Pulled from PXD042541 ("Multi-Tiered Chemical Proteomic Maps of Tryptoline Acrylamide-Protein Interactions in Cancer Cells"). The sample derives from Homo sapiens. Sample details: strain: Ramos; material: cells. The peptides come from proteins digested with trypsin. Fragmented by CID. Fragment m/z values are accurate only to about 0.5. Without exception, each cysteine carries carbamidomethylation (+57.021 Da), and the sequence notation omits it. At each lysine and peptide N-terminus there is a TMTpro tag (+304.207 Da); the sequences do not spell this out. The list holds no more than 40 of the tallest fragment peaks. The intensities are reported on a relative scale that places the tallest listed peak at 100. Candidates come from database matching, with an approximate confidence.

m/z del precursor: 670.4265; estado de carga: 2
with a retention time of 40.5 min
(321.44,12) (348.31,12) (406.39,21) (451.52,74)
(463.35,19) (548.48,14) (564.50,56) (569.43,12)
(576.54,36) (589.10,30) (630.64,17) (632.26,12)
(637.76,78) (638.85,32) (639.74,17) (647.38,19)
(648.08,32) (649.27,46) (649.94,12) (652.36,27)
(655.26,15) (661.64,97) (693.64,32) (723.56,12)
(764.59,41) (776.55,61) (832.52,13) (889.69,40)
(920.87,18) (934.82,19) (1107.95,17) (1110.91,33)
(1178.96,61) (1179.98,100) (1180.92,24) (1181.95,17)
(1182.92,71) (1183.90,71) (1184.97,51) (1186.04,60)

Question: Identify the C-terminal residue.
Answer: Lysine [K].

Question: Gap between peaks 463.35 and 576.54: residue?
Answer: The observed gap, 113.19, agrees with the residue mass of leucine or isoleucine (L/I), 113.08.

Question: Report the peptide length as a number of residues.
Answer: Peptide length = 7 residues.

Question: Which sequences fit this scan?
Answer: TGIAEIK (very strong)

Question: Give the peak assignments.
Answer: 406.39 is b1, 451.52 is y1, 463.35 is b2, 548.48 is a3, 564.50 is y2, 576.54 is b3, 661.64 is parent-H2O²⁺, 693.64 is y3, 764.59 is y4, 776.55 is b5, 889.69 is b6, 934.82 is y6

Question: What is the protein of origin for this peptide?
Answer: Protein NPAT (NPAT, Q14207), residues 115 to 121.

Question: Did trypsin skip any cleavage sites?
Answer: It has none.

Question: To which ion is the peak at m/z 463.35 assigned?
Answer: Ion: b2. m/z: 463.35. Corresponds to the first 2 residues (TG), charge 1+.